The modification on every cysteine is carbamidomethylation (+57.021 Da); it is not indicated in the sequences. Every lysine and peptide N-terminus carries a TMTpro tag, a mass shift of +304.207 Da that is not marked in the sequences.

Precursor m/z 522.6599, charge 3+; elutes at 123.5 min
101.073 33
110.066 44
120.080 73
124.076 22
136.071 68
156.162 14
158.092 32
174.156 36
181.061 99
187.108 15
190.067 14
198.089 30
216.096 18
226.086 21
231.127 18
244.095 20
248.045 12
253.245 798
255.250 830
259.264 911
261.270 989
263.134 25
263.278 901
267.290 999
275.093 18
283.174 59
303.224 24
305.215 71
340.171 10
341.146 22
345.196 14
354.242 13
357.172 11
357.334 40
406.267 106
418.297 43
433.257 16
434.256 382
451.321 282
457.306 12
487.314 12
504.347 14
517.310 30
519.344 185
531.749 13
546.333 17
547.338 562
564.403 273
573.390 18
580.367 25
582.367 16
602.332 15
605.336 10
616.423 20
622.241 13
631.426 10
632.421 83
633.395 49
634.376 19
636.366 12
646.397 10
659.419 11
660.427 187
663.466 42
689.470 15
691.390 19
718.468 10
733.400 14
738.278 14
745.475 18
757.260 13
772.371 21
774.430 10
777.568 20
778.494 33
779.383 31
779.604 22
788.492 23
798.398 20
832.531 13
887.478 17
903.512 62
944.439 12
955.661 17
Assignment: EILQDVIK (prob. 90%); ELIQDVLK (prob. 10%)
Mass alone cannot separate the I and L versions.
Modifications: only the fixed ones | Chemical formula: C59[13C]14H126N12[15N]4O20 | Calculated monoisotopic mass: 1564.9685 Da | Share of listed intensity explained: 25% | Cleavages seen: 7 of 7 | Residues the ladder does not order: none
Fragment annotation for the leading candidate:
y1 451.321
y2 564.403
y3 663.466
y4 778.494
b1 434.256
b2 547.338
b3 660.427
b4 788.492
b5 903.512
a1 406.267
a2 519.344
a3 632.421
intact tag 305.215

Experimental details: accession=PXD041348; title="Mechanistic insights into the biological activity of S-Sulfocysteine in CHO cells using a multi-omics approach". The sample was prepared from Cricetulus griseus. The sample: run type: fraction series; strain: CHO-K1 GS; material: cells; extract: tryptic peptides, high pH reversed-phase fraction; fraction: fraction 3. Digestion was done with trypsin. Data were collected on timsTOF Pro.